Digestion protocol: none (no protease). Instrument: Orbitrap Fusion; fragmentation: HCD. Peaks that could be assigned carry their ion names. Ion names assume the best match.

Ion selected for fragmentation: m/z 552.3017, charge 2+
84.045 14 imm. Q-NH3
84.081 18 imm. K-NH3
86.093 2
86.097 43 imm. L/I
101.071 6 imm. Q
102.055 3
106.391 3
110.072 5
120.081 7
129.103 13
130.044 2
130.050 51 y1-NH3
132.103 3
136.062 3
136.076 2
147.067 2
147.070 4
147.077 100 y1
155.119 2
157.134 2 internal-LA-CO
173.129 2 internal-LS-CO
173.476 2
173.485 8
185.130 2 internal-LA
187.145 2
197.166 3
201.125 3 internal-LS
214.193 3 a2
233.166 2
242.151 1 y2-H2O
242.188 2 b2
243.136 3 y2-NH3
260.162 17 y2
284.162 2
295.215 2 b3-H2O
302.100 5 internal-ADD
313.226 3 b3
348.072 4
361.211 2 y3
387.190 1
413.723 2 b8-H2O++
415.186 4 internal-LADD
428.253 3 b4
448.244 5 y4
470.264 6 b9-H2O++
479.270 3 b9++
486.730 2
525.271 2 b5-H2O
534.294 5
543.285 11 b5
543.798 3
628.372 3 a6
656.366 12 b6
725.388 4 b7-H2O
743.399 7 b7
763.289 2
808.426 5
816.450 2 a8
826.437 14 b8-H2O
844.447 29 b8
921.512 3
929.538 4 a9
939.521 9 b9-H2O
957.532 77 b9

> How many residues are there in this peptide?
The peptide has 10 residues.

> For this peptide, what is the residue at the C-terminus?
Glutamine, Q.

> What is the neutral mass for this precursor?
Computed: 1102.589 Da. Method: (m/z − 1.00728) × 2.

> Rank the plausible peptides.
KLADDLSTLQ - 99%

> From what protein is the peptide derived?
Nuclear mitotic apparatus protein 1 (NUMA1, Q14980), residues 897 to 906.

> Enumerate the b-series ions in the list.
b2, b3, b4, b5, b6, b7, b8 and b9.

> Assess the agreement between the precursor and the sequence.
The m/z should be 552.3008 in theory, so the error is +1.7 ppm.